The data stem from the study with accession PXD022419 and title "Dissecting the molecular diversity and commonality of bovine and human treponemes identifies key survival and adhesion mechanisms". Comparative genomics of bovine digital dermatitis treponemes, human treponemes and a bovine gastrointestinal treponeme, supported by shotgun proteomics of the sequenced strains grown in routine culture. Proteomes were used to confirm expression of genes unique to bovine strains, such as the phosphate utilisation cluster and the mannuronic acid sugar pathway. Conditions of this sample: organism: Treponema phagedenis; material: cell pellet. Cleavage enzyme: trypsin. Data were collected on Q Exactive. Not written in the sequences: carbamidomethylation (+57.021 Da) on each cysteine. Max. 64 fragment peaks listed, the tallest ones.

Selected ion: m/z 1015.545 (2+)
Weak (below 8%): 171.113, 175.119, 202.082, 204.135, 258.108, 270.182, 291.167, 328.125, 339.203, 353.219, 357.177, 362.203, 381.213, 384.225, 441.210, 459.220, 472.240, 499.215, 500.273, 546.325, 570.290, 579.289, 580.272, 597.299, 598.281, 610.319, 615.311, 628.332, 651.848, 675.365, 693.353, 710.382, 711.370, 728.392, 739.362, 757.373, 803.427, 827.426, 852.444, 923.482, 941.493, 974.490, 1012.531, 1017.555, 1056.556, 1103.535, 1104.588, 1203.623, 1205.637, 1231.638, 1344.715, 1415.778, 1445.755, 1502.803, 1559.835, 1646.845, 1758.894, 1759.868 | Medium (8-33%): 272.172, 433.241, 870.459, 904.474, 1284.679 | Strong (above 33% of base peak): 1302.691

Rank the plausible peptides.
IGVNSGSLPTSITQEIAASGK
Confidence in the match: very strong, 99%

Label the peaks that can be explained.
y2+ (204.135); y3+ (291.167); y4+ (362.203); y5+ (433.241); y6+ (546.325); y7+ (675.365); y8+ (803.427); y9+ (904.474); y10+ (1017.555); y11+ (1104.588); y12+ (1205.637); y13+ (1302.691); y13++ (651.848); y14+ (1415.778); y15+ (1502.803); y16+ (1559.835); y17+ (1646.845); b2+ (171.113); b3+ (270.182); b4+ (384.225); b7+ (615.311); b8+ (728.392); y10-H2O++ (500.273); y13-H2O+ (1284.679); b7-H2O+ (597.299); b7-NH3+ (598.281); b8-H2O+ (710.382); b8-NH3+ (711.370); int. NS (202.082); int. QE (258.108); int. ITQE (472.240); int. PTSITQ (628.332)

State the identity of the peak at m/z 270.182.
m/z 270.182 corresponds to b3+, i.e. the first 3 residues (IGV), charge 1+.

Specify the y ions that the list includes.
y2, y3, y4, y5, y6, y7, y8, y9, y10, y11, y12, y13, y14, y15, y16 and y17.

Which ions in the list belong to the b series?
b2, b3, b4, b7 and b8.

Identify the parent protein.
4-hydroxy-3-methylbut-2-en-1-yl diphosphate synthase (flavodoxin) (ispG, A0A0B7GXU9, Treponema phagedenis), residues 137 to 157.